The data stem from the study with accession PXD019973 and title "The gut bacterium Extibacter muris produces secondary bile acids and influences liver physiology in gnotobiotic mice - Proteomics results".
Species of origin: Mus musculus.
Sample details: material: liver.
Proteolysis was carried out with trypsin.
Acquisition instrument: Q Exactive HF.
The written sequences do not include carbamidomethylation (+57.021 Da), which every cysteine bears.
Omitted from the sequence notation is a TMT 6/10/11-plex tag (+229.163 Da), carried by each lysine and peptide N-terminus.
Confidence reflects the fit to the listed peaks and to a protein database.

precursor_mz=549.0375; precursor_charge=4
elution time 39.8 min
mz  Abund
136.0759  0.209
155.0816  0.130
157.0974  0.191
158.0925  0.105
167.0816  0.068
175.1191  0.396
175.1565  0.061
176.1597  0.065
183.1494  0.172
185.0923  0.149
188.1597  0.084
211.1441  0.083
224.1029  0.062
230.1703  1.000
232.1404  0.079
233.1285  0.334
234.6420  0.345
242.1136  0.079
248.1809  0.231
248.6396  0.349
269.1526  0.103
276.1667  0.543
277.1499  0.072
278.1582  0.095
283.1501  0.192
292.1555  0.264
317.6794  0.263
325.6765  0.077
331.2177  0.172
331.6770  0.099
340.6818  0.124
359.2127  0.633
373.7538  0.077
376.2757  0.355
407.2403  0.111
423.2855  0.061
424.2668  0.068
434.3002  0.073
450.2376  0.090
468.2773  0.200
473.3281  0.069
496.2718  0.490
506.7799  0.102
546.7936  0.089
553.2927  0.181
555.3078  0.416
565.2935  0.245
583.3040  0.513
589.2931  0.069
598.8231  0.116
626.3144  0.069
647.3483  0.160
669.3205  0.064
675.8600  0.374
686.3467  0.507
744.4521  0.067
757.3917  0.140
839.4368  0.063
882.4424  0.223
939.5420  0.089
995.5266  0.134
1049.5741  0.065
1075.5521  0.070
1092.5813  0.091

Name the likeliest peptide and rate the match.
1. EHSPYGPSPLGRPPSETR - almost certain

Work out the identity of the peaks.
whole tag = 230.1703; b1 = 359.2127; y2 = 276.1667; b3 = 583.3040; y6 = 686.3467; b2 = 496.2718; y10²⁺ = 555.3078; y1 = 175.1191; y13²⁺ = 675.8600; b2²⁺ = 248.6396; b3²⁺ = 292.1555; b3-H2O = 565.2935; imm(Y) = 136.0759; a2 = 468.2773; b3-H2O²⁺ = 283.1501; internal SP-CO = 157.0974; internal PL-CO = 183.1494; a1 = 331.2177; y12²⁺ = 647.3483; internal SP = 185.0923; y14²⁺ = 757.3917; y9-NH3 = 995.5266; internal GP = 155.0816; b4²⁺ = 340.6818; y11²⁺ = 598.8231; y1-NH3 = 158.0925; y9²⁺ = 506.7799; b4-H2O²⁺ = 331.6770; y10-NH3 = 1092.5813; y8²⁺ = 450.2376; y10-NH3²⁺ = 546.7936; internal PL = 211.1441; internal GPS = 242.1136; y5 = 589.2931; internal SP-H2O = 167.0816; internal PLGR = 424.2668; y6-NH3 = 669.3205; internal GPS-H2O = 224.1029